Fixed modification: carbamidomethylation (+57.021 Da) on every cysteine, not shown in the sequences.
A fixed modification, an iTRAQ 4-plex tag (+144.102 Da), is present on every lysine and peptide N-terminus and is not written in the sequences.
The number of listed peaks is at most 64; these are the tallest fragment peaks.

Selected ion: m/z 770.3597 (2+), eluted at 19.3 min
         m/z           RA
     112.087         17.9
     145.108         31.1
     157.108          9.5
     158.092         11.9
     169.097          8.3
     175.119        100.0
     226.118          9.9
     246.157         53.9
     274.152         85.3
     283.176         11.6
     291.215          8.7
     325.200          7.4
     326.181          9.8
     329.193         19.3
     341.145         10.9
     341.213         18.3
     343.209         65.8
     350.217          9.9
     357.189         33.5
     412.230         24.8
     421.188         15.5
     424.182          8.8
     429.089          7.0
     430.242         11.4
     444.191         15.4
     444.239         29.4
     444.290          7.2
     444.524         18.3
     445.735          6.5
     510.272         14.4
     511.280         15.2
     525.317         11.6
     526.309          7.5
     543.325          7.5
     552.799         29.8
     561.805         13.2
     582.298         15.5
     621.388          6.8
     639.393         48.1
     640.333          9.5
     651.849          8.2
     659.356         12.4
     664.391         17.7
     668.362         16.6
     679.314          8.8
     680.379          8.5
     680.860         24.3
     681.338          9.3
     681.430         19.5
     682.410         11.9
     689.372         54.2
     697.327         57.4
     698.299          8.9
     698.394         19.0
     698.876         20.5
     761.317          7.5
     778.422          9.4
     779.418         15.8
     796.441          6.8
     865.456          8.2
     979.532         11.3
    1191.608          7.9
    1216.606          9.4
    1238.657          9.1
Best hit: EM(+15.99)PQDLRS(+79.97)PAR - very strong, 99%
Mods: oxidation on M2 and phosphorylation on S8
Molecular formula: C57[13C]3H103N19[15N]O23PS
Calculated mass: 1538.7034 Da
Matched intensity: 48%
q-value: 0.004
From protein: Small glutamine-rich tetratricopeptide repeat-containing protein alpha (SGTA, O43765)
Taxon: Homo sapiens
Observed mass: 1538.705 Da
Order not fixed by the main ion series: P3-S8
Ions assigned: y1 at 175.119 | b1 at 274.152 | y3 at 343.209 | b5-CH4SO at 697.327 | y2 at 246.157 | b2-CH4SO at 357.189 | whole tag at 145.108 | y4-H3PO4 at 412.230 | y6-H3PO4++ at 341.213 | imm. R-NH3 at 112.087 | b2 at 421.188 | b4-CH4SO at 582.298 | y9-H3PO4++ at 511.280 | y1-NH3 at 158.092 | internal PQD at 341.145 | y3-NH3 at 326.181 | y1-H2O at 157.108 | y3-H2O at 325.200 | y7-H3PO4 at 796.441

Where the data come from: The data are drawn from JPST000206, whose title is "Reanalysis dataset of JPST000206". The biological source of the sample is Homo sapiens. Sample conditions: strain: HCT116; material: cells; extract: IMAC phosphopeptide enrichment; itraq mix: metastatic clone (116, 117) and non-metastatic parent clone (114, 115). Digestion enzyme: trypsin. Acquisition was done on LTQ Orbitrap Velos.